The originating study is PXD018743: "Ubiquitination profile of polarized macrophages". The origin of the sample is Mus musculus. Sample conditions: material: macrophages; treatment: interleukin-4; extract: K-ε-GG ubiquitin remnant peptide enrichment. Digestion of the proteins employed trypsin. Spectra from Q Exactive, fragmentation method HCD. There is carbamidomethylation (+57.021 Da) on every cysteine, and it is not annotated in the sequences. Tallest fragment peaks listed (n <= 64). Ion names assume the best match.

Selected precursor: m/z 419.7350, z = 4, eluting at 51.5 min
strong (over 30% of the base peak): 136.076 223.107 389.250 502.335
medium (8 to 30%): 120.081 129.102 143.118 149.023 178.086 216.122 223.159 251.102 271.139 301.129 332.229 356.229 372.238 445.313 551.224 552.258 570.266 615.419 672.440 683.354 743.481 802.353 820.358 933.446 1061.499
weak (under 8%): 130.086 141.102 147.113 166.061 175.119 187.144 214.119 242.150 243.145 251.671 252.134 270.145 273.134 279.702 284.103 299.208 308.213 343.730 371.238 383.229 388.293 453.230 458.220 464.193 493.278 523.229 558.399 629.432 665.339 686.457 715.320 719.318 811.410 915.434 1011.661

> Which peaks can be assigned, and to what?
223.107 a2
502.335 y3
389.250 y2
136.076 Y immonium
301.129 internal-YH
615.419 y4
820.358 b7
672.440 y5
802.353 b7-H2O
933.446 b8
129.102 y1-H2O
551.224 b4
743.481 y6
356.229 internal-LK[GG]
251.102 b2
1061.499 b10
147.113 y1
273.134 internal-YH-CO
915.434 b8-H2O
251.671 y3^2
371.238 y2-H2O
464.193 internal-YYH
308.213 y4^2
270.145 internal-PAT
383.229 internal-PATL
130.086 y1-NH3
458.220 b8-H2O^2
719.318 b6
523.229 a4
242.150 internal-LAG
252.134 internal-PAT-H2O

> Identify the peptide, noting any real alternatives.
* SYYHPATLAGILK[GG]K - confident

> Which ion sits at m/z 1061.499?
It is b10 at m/z 1061.499: the first 10 residues (SYYHPATLAG), charge 1+.